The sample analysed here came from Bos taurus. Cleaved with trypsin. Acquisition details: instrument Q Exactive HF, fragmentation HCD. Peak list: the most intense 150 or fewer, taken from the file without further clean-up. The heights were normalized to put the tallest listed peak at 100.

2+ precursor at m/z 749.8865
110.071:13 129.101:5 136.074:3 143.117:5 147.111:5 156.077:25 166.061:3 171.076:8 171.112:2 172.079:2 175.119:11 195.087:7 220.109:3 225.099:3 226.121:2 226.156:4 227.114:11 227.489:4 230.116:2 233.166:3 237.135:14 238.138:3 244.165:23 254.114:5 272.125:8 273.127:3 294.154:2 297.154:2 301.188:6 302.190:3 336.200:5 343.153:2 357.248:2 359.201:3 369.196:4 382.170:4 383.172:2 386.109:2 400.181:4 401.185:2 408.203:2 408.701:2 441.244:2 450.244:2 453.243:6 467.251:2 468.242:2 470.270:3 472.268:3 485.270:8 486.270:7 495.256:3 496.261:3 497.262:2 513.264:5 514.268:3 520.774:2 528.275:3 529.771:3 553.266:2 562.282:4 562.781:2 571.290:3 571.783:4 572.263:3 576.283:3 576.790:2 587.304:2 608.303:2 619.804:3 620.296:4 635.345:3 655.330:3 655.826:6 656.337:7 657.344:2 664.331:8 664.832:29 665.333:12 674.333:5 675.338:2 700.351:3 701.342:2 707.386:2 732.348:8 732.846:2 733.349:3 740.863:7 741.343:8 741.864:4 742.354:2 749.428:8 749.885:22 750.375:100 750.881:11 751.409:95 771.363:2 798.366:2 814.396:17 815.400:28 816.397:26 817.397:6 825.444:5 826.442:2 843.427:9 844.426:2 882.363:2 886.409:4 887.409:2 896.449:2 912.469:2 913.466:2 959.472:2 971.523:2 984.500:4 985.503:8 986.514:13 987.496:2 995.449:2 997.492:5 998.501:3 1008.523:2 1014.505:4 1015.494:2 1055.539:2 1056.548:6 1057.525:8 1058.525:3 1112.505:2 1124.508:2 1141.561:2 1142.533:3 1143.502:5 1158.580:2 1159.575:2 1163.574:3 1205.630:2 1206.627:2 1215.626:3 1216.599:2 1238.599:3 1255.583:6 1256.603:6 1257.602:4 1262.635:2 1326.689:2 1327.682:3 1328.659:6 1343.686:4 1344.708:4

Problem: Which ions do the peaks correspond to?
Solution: 156.077: y1 +H, 227.114: y2 +A, 441.244: y4 +TL, 528.275: y5 +S, 825.444: y8 +PSI, 912.469: y9 +S, 1163.574: y11 +NH, 1262.635: y12 +V, 700.351: y13++ +H, 237.135: b2 +VH, 336.200: b3 +V, 450.244: b4 +N, 587.304: b5 +H, 674.333: b6 +S, 529.771: b10++, 1159.575: b11 +T, 1343.686: b13 +LA, 656.337: b6-H2O, 520.774: b10-H2O++, 1141.561: b11-H2O, 1142.533: b11-NH3, 571.290: b11-H2O++, 571.783: b11-NH3++, 1326.689: b13-NH3, 749.885: prec++, 254.114: int. SPS-H2O, 272.125: int. SPS, 110.071: H immonium, 238.138: b2 iso1, 273.127: int. SPS iso1, 657.344: b6-H2O iso1, 675.338: b6 iso1, 826.442: y8 iso1, 913.466: y9 iso1, 1327.682: b13-NH3 iso1

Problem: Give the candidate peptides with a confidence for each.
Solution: VHVNHSPSISTLAH (prob. 0.99)

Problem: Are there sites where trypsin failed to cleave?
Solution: No missed cleavages.